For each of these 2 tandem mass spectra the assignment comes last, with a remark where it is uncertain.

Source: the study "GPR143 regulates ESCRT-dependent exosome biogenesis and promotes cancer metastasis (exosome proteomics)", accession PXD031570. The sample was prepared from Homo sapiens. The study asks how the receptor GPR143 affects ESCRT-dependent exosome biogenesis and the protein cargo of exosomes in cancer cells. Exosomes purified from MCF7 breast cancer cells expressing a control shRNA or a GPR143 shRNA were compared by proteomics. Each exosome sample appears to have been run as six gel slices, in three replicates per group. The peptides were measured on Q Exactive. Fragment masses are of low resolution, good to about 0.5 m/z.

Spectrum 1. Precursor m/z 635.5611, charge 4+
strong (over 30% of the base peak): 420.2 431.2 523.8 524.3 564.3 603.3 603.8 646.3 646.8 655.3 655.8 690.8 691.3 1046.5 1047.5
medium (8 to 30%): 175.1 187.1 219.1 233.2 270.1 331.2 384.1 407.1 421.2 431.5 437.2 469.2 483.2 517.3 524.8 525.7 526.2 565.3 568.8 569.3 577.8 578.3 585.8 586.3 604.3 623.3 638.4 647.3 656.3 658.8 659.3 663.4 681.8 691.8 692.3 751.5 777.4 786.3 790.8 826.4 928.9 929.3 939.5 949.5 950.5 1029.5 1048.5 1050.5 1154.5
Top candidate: unassigned

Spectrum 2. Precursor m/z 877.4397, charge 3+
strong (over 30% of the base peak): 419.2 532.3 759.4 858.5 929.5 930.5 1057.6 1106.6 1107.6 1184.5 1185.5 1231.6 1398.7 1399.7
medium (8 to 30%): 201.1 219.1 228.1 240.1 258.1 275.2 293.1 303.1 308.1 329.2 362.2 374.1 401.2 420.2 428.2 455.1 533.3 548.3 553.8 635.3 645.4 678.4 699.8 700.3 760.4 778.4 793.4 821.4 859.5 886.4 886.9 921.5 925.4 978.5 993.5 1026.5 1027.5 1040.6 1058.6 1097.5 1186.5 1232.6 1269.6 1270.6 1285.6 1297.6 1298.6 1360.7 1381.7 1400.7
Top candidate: no peptide assigned